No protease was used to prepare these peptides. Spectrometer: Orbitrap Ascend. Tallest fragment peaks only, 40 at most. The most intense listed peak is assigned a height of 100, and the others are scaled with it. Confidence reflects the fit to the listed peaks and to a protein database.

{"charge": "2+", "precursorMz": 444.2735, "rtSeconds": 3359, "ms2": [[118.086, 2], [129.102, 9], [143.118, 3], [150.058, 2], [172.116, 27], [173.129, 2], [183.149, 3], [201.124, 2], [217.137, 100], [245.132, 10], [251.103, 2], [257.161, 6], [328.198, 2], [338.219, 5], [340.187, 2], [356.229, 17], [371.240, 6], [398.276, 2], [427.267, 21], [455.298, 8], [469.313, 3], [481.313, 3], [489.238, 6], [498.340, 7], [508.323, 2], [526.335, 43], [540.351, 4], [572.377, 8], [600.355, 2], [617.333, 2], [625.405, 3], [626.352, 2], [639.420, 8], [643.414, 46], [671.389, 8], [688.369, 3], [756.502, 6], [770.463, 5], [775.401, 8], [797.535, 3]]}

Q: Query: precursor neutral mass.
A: (m/z − 1.00728) × 2 = 886.532 Da.

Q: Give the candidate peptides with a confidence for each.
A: MIAGKVAVV
Posterior probability: 99%

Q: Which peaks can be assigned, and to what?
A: 118.086 is y1, 217.137 is a2, 245.132 is b2, 257.161 is int AGK, 356.229 is int AGKV, 398.276 is int KVAV, 572.377 is y6, 600.355 is b6, 643.414 is y7, 671.389 is b7, 756.502 is y8, 770.463 is b8

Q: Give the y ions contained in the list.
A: y1, y6, y7 and y8.

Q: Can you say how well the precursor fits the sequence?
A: We calculate m/z 444.2728, so the error is +1.6 ppm.

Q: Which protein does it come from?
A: Adenosylhomocysteinase (AHCY, P23526), residues 210 to 218.

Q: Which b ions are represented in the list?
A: b2, b6, b7 and b8.